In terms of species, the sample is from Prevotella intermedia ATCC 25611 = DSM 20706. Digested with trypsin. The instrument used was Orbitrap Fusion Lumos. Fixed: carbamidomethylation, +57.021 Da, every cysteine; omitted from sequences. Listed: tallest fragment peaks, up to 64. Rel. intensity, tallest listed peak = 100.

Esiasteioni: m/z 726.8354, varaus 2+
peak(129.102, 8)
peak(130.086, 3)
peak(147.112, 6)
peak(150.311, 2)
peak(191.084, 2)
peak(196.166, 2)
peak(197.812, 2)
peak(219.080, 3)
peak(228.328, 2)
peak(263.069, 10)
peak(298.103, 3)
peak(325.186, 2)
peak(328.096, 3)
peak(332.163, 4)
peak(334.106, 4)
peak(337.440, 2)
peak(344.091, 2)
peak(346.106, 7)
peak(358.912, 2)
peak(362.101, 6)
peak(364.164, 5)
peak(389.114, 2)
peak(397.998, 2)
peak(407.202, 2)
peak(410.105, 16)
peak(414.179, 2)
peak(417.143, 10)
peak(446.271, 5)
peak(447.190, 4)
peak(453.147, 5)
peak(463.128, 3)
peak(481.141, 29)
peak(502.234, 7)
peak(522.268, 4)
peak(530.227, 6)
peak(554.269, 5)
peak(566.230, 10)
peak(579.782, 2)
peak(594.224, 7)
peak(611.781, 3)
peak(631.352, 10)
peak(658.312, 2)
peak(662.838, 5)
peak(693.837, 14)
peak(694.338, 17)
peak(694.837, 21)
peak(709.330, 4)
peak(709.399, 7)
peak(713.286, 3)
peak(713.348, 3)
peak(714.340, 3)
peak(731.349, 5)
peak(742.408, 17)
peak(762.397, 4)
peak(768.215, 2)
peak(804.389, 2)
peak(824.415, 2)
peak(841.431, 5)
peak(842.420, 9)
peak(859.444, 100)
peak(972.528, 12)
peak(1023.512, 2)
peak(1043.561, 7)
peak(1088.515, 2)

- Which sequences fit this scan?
  M[Oxidation]DM[Oxidation]ALPMGQGNKK
How sure: secure
Also possible: none found

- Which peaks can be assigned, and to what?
  y1 at 147.112 | y4 at 446.271 | y6 at 631.352 | y7 at 762.397 | y8 at 859.444 | y9 at 972.528 | y10 at 1043.561 | b2 at 263.069 | b3 at 410.105 | b4 at 481.141 | b5 at 594.224 | y1-H2O at 129.102 | y1-NH3 at 130.086 | y8-NH3 at 842.420 | b3-CH4SO at 346.106 | b4-CH4SO at 417.143 | b4-H2O at 463.128 | b5-CH4SO at 530.227 | a4 at 453.147 | a5 at 566.230 | parent-CH4SO(2+) at 694.837 | int M[Oxidation]A-CO at 191.084 | int M[Oxidation]A at 219.080 | int M[Oxidation]AL at 332.163 | int DM[Oxidation]A at 334.106 | int PMGQ at 414.179 | int DM[Oxidation]AL at 447.190

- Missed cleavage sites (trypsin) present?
  The number of missed sites is 1: after K12.

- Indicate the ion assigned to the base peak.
  It is y8 at m/z 859.444: the last 8 residues (PMGQGNKK), charge 1+.

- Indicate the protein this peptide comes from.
  DUF4412 domain-containing protein (CTI16_10410, A0A2G8I1T1), residues 41 to 53; the same sequence is also encoded elsewhere (other genes: 12).